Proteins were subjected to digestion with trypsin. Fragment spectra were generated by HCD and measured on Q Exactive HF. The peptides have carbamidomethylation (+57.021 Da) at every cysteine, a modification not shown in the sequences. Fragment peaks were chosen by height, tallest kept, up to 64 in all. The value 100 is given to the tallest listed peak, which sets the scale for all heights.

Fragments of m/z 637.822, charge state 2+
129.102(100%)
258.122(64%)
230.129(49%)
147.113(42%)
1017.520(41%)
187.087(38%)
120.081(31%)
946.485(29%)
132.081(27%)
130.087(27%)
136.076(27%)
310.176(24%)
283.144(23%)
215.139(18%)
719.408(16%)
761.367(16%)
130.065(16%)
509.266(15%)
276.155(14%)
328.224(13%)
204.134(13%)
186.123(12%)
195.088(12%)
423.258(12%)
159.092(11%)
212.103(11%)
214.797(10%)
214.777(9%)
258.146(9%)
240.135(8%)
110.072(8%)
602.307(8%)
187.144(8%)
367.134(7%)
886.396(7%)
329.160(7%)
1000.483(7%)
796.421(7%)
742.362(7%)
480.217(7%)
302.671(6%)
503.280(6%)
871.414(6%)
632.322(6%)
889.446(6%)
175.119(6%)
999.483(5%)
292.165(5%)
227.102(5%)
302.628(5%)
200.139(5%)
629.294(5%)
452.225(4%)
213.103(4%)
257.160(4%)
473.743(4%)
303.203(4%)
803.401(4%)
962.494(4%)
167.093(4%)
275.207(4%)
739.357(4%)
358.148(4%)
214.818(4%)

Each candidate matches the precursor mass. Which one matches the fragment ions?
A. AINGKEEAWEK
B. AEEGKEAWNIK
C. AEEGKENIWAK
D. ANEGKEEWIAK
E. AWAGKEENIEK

Which one? E, AWAGKEENIEK.

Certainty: 99%
Fragment assignments:
| m/z | ion |
|---|---|
| 129.102 | y1-H2O |
| 130.087 | y1-NH3 |
| 147.113 | y1 |
| 159.092 | imm. W |
| 186.123 | GK internal |
| 230.129 | a2 |
| 257.160 | AGK internal |
| 258.122 | b2 |
| 258.146 | y2-H2O |
| 276.155 | y2 |
| 329.160 | b3 |
| 473.743 | y8++ |
| 503.280 | y4 |
| 509.266 | y9++ |
| 602.307 | y10++ |
| 632.322 | y5 |
| 761.367 | y6 |
| 886.396 | b8 |
| 889.446 | y7 |
| 946.485 | y8 |
| 999.483 | b9 |
| 1000.483 | y9-NH3 |
| 1017.520 | y9 |